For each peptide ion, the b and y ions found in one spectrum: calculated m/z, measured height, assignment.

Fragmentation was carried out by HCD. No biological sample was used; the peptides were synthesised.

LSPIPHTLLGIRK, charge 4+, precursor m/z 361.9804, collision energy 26
1) Masse 147.113, Int. 0.23 y1
2) Masse 201.123, Int. 0.31 b2
3) Masse 345.554, Int. 0.21 y9+++
4) Masse 469.301, Int. 0.43 y8++
5) Masse 473.319, Int. 0.32 y4
6) Masse 517.827, Int. 1.00 y9++
7) Masse 574.369, Int. 0.10 y10++
8) Masse 586.404, Int. 0.41 y5
9) Masse 699.488, Int. 0.18 y6
10) Masse 800.535, Int. 0.38 y7

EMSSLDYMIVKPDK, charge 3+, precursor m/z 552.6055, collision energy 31
1) Masse 147.113, Int. 0.19 y1
2) Masse 244.147, Int. 0.01 y4++
3) Masse 261.090, Int. 0.14 b2
4) Masse 262.140, Int. 0.06 y2
5) Masse 293.682, Int. 0.03 y5++
6) Masse 348.122, Int. 0.02 b3
7) Masse 350.224, Int. 0.06 y6++
8) Masse 359.193, Int. 1.00 y3
9) Masse 415.744, Int. 0.18 y7++
10) Masse 435.154, Int. 0.01 b4
11) Masse 487.287, Int. 0.50 y4
12) Masse 497.276, Int. 0.38 y8++
13) Masse 548.238, Int. 0.05 b5
14) Masse 554.789, Int. 0.82 y9++
15) Masse 586.356, Int. 0.65 y5
16) Masse 611.331, Int. 0.68 y10++
17) Masse 654.847, Int. 0.46 y11++
18) Masse 663.265, Int. 0.02 b6
19) Masse 698.363, Int. 0.58 y12++
20) Masse 763.883, Int. 0.03 y13++
21) Masse 826.329, Int. 0.01 b7
22) Masse 830.480, Int. 0.50 y7
23) Masse 993.544, Int. 0.22 y8
24) Masse 1108.571, Int. 0.25 y9
25) Masse 1221.655, Int. 0.03 y10

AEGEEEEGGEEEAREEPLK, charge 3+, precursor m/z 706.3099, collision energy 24
1) Masse 147.113, Int. 0.02 y1
2) Masse 201.087, Int. 0.38 b2
3) Masse 258.108, Int. 0.08 b3
4) Masse 357.250, Int. 0.03 y3
5) Masse 387.151, Int. 0.08 b4
6) Masse 421.740, Int. 0.01 y7++
7) Masse 486.292, Int. 0.01 y4
8) Masse 516.194, Int. 0.03 b5
9) Masse 550.783, Int. 0.02 y9++
10) Masse 615.304, Int. 0.01 y10++
11) Masse 643.815, Int. 0.05 y11++
12) Masse 645.236, Int. 0.02 b6
13) Masse 672.326, Int. 0.27 y12++
14) Masse 736.847, Int. 0.27 y13++
15) Masse 774.279, Int. 0.02 b7
16) Masse 801.368, Int. 0.30 y14++
17) Masse 842.473, Int. 0.01 y7
18) Masse 865.889, Int. 0.42 y15++
19) Masse 930.411, Int. 0.08 y16++
20) Masse 958.921, Int. 1.00 y17++
21) Masse 1023.443, Int. 0.02 y18++

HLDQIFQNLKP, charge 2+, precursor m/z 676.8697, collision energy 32
1) Masse 116.071, Int. 0.19 y1
2) Masse 244.166, Int. 0.36 y2
3) Masse 251.150, Int. 0.69 b2
4) Masse 366.177, Int. 0.17 b3
5) Masse 377.698, Int. 0.16 b6++
6) Masse 441.727, Int. 0.13 b7++
7) Masse 494.236, Int. 0.47 b4
8) Masse 498.749, Int. 0.15 b8++
9) Masse 555.291, Int. 0.09 b9++
10) Masse 607.320, Int. 1.00 b5
11) Masse 754.388, Int. 0.56 b6
12) Masse 882.447, Int. 0.50 b7
13) Masse 987.562, Int. 0.08 y8
14) Masse 996.490, Int. 1.00 b8
15) Masse 1102.589, Int. 0.16 y9
16) Masse 1109.574, Int. 0.75 b9

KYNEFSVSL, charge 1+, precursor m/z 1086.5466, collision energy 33
1) Masse 292.166, Int. 0.29 b2
2) Masse 406.208, Int. 0.40 b3
3) Masse 535.251, Int. 0.67 b4
4) Masse 682.320, Int. 0.74 b5
5) Masse 769.352, Int. 0.71 b6
6) Masse 868.420, Int. 1.00 b7
7) Masse 955.452, Int. 0.31 b8

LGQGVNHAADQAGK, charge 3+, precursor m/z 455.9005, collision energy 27
1) Masse 147.113, Int. 0.03 y1
2) Masse 171.113, Int. 0.17 b2
3) Masse 202.119, Int. 0.01 y4++
4) Masse 204.134, Int. 0.08 y2
5) Masse 259.632, Int. 0.01 y5++
6) Masse 275.171, Int. 0.05 y3
7) Masse 295.151, Int. 0.01 y6++
8) Masse 299.171, Int. 0.04 b3
9) Masse 330.669, Int. 0.01 y7++
10) Masse 353.685, Int. 0.01 b7++
11) Masse 356.193, Int. 0.01 b4
12) Masse 399.199, Int. 0.09 y8++
13) Masse 403.230, Int. 0.08 y4
14) Masse 424.722, Int. 0.01 b9++
15) Masse 455.261, Int. 0.01 b5
16) Masse 456.220, Int. 0.15 y9++
17) Masse 482.236, Int. 0.01 b10++
18) Masse 505.754, Int. 0.05 y10++
19) Masse 518.257, Int. 0.04 y5
20) Masse 534.265, Int. 0.50 y11++
21) Masse 546.265, Int. 0.01 b11++
22) Masse 569.304, Int. 0.01 b6
23) Masse 581.784, Int. 0.02 b12++
24) Masse 589.294, Int. 0.20 y6
25) Masse 598.294, Int. 0.13 y12++
26) Masse 610.294, Int. 0.02 b13++
27) Masse 626.805, Int. 1.00 y13++
28) Masse 660.331, Int. 0.08 y7
29) Masse 706.363, Int. 0.01 b7
30) Masse 797.390, Int. 0.03 y8
31) Masse 911.433, Int. 0.03 y9
32) Masse 1010.501, Int. 0.01 y10
33) Masse 1067.523, Int. 0.01 y11
34) Masse 1091.523, Int. 0.01 b11

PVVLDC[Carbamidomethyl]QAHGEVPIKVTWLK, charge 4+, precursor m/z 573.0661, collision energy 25
1) Masse 147.113, Int. 0.10 y1
2) Masse 197.128, Int. 0.61 b2
3) Masse 260.197, Int. 0.03 y2
4) Masse 296.197, Int. 0.16 b3
5) Masse 323.700, Int. 0.01 y5++
6) Masse 387.747, Int. 0.05 y6++
7) Masse 409.281, Int. 0.03 b4
8) Masse 446.276, Int. 0.01 y3
9) Masse 469.610, Int. 0.04 y12+++
10) Masse 492.816, Int. 0.10 y8++
11) Masse 510.750, Int. 0.02 b9++
12) Masse 524.308, Int. 0.05 b5
13) Masse 535.975, Int. 0.01 y14+++
14) Masse 539.261, Int. 0.01 b10++
15) Masse 542.350, Int. 0.12 y9++
16) Masse 547.324, Int. 0.04 y4
17) Masse 548.624, Int. 0.01 b15+++
18) Masse 581.647, Int. 0.02 b16+++
19) Masse 589.319, Int. 0.14 y15+++
20) Masse 603.782, Int. 0.07 b11++
21) Masse 615.329, Int. 0.01 b17+++
22) Masse 627.661, Int. 0.15 y16+++
23) Masse 635.382, Int. 0.05 y11++
24) Masse 646.392, Int. 0.08 y5
25) Masse 653.316, Int. 0.10 b12++
26) Masse 665.356, Int. 0.36 y17+++
27) Masse 677.356, Int. 0.02 b18+++
28) Masse 684.339, Int. 0.01 b6
29) Masse 698.379, Int. 1.00 y18+++
30) Masse 701.843, Int. 0.02 b13++
31) Masse 703.911, Int. 0.07 y12++
32) Masse 715.050, Int. 0.01 b19+++
33) Masse 731.401, Int. 0.16 y19+++
34) Masse 739.430, Int. 0.03 y13++
35) Masse 758.385, Int. 0.02 b14++
36) Masse 774.487, Int. 0.04 y6
37) Masse 803.459, Int. 0.01 y14++
38) Masse 812.397, Int. 0.01 b7
39) Masse 883.475, Int. 0.02 y15++
40) Masse 887.571, Int. 0.01 y7
41) Masse 940.988, Int. 0.08 y16++
42) Masse 984.624, Int. 0.02 y8
43) Masse 997.530, Int. 0.05 y17++
44) Masse 1047.064, Int. 0.01 y18++
45) Masse 1305.626, Int. 0.01 b12

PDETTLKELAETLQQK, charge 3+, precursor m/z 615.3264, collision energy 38
1) Masse 147.113, Int. 0.36 y1
2) Masse 213.087, Int. 1.00 b2
3) Masse 275.171, Int. 0.40 y2
4) Masse 342.130, Int. 0.67 b3
5) Masse 403.230, Int. 0.26 y3
6) Masse 443.177, Int. 0.24 b4
7) Masse 457.727, Int. 0.24 b8++
8) Masse 514.269, Int. 0.04 b9++
9) Masse 516.314, Int. 0.32 y4
10) Masse 544.225, Int. 0.19 b5
11) Masse 594.335, Int. 0.11 y10++
12) Masse 617.362, Int. 0.50 y5
13) Masse 657.309, Int. 0.17 b6
14) Masse 701.401, Int. 0.05 y12++
15) Masse 746.404, Int. 0.37 y6
16) Masse 751.925, Int. 0.06 y13++
17) Masse 816.446, Int. 0.07 y14++
18) Masse 817.441, Int. 0.80 y7
19) Masse 873.960, Int. 0.12 y15++
20) Masse 930.525, Int. 0.34 y8
21) Masse 1059.568, Int. 0.29 y9
22) Masse 1187.663, Int. 0.16 y10
23) Masse 1328.658, Int. 0.05 b12

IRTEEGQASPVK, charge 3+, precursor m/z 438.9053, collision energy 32
1) Masse 147.113, Int. 0.60 y1
2) Masse 172.121, Int. 0.08 y3++
3) Masse 246.181, Int. 0.13 y2
4) Masse 250.645, Int. 0.14 b4++
5) Masse 270.192, Int. 0.18 b2
6) Masse 315.166, Int. 0.07 b5++
7) Masse 343.234, Int. 0.99 y3
8) Masse 430.266, Int. 0.51 y4
9) Masse 500.283, Int. 0.79 b4
10) Masse 501.303, Int. 1.00 y5
11) Masse 601.312, Int. 0.24 y11++
12) Masse 629.325, Int. 0.61 b5
13) Masse 686.347, Int. 0.64 b6
14) Masse 814.405, Int. 0.24 b7

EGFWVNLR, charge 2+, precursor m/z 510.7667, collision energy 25
1) Masse 175.119, Int. 0.08 y1
2) Masse 187.071, Int. 0.13 b2
3) Masse 288.203, Int. 0.09 y2
4) Masse 334.140, Int. 0.08 b3
5) Masse 344.200, Int. 0.21 y5++
6) Masse 402.246, Int. 0.80 y3
7) Masse 417.735, Int. 0.16 y6++
8) Masse 446.245, Int. 0.01 y7++
9) Masse 501.314, Int. 1.00 y4
10) Masse 520.219, Int. 0.04 b4
11) Masse 619.287, Int. 0.01 b5
12) Masse 687.394, Int. 0.62 y5
13) Masse 834.462, Int. 0.08 y6
14) Masse 846.414, Int. 0.01 b7
15) Masse 891.484, Int. 0.05 y7